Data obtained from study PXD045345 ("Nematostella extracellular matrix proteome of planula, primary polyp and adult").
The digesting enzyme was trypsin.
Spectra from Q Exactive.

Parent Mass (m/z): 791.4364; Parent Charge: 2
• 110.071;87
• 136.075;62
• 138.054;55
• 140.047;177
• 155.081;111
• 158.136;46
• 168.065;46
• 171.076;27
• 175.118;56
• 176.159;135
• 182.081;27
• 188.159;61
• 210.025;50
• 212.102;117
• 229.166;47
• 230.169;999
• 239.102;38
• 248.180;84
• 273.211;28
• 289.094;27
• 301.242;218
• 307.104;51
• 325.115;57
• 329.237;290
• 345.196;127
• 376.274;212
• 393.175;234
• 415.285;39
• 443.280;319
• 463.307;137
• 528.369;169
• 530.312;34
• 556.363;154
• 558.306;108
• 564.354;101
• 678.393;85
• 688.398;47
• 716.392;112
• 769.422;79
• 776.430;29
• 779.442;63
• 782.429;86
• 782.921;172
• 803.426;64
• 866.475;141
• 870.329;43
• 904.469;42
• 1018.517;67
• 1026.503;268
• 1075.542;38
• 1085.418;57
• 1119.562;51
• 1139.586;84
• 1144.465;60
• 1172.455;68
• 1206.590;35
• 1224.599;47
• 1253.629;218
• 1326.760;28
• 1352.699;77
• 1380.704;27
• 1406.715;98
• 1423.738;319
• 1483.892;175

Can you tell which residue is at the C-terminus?
Lysine, i.e. K.

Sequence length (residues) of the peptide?
10 residues.

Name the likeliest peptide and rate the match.
[TMT6plex]-VNIC[Carbamidomethyl]STNTSK[TMT6plex]
Posterior probability: 99%
Next best: none close

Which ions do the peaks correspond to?
376.274 [y1 +K[TMT6plex]], 463.307 [y2 +S], 564.354 [y3 +T], 678.393 [y4 +N], 779.442 [y5 +T], 866.475 [y6 +S], 1026.503 [y7 +C[Carbamidomethyl]], 1139.586 [y8 +I], 1253.629 [y9 +N], 329.237 [b1 +[TMT6plex]-V], 443.280 [b2 +N], 556.363 [b3 +I], 716.392 [b4 +C[Carbamidomethyl]], 803.426 [b5 +S], 904.469 [b6 +T], 1018.517 [b7 +N], 1119.562 [b8 +T], 1206.590 [b9 +S], 301.242 [a1], 415.285 [a2], 528.369 [a3], 688.398 [a4], 782.429 [precursor-H2O(2+)], 782.921 [precursor-NH3(2+)], 230.169 [whole tag]

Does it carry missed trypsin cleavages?
No missed sites.

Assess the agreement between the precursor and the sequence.
Error -1.0 ppm vs. calculated m/z 791.4372.

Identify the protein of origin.
Calponin-homology (CH) domain-containing protein (NEMVEDRAFT_v1g239614, A7RNL3), residues 1187 to 1196.